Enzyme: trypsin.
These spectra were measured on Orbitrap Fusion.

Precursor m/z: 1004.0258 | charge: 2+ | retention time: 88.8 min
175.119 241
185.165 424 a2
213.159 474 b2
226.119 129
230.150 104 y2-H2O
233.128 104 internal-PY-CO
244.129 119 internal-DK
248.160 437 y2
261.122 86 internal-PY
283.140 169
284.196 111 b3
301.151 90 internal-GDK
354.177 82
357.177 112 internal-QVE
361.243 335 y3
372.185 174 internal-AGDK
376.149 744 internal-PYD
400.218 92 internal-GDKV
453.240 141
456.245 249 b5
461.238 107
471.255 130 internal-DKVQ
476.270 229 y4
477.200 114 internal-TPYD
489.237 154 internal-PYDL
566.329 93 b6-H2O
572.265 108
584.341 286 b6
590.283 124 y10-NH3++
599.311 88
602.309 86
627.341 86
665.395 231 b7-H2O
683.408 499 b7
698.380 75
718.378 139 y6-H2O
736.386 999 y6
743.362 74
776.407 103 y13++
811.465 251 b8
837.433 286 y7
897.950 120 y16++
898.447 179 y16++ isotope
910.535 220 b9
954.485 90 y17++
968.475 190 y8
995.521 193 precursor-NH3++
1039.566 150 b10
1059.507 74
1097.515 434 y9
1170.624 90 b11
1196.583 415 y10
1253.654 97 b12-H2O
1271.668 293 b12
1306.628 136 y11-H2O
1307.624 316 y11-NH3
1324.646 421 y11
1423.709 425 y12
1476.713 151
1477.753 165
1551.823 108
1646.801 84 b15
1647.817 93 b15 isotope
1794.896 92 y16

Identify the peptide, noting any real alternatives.
VLAGDKVQVEMTPYDLTK (prob. 99%)